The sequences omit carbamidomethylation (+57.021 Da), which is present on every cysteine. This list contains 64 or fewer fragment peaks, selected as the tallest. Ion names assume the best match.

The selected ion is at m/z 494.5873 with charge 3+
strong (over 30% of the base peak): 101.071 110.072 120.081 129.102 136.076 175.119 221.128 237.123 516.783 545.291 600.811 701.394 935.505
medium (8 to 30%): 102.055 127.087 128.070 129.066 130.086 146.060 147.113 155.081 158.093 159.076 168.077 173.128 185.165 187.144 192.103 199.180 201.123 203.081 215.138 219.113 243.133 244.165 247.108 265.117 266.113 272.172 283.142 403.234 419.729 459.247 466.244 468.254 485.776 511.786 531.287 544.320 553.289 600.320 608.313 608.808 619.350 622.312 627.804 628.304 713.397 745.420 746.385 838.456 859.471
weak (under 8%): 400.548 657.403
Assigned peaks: -
Suggested sequence: none found
Precursor neutral mass: 1480.740 Da

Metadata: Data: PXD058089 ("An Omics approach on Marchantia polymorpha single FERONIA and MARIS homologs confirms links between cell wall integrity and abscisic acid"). This one is from Marchantia polymorpha. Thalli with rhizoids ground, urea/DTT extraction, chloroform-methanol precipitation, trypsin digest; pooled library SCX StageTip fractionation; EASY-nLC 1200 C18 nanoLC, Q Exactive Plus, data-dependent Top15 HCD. Sample details: run type: fraction series; material: thallus with rhizoids; pooled conditions: Tak-1, Tak-2, Mpfer-1, Mpmri-1; extract: strong cation exchange fractionation; fraction: SCX fraction 8. The proteins were cleaved with trypsin. Mass spectrometer: Q Exactive Plus. Fragmentation method: HCD.